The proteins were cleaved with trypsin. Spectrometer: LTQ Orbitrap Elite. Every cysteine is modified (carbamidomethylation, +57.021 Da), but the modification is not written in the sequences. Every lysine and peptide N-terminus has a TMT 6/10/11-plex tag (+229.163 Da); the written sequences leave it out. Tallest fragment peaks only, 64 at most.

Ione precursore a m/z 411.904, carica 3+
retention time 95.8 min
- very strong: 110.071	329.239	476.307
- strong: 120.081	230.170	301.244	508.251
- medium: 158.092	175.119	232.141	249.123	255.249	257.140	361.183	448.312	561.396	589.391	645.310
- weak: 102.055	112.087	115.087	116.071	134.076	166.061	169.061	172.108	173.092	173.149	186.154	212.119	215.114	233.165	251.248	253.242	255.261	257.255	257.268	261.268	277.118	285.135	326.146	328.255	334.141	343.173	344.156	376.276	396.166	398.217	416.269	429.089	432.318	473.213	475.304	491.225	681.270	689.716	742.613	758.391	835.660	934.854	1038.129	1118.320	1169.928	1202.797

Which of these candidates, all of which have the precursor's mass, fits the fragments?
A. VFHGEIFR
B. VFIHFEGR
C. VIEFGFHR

B, VFIHFEGR. The b and y ion matches total 4 for A, 9 for B and 2 for C.

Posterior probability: 0.99
Peak identities:
ion	m/z
immonium E	102.055
immonium H	110.071
immonium R-NH3	112.087
immonium F	120.081
y1-NH3	158.092
y1	175.119
y2-NH3	215.114
tag ion	230.170
y2	232.141
int FE-CO	249.123
int HF-CO	257.140
int FE	277.118
int HF	285.135
a1	301.244
b1	329.239
int FEG	334.141
y3-H2O	343.173
y3-NH3	344.156
y3	361.183
int FIH	398.217
a2	448.312
b2	476.307
y4-NH3	491.225
y4	508.251
a3	561.396
b3	589.391
y5	645.310
y6	758.391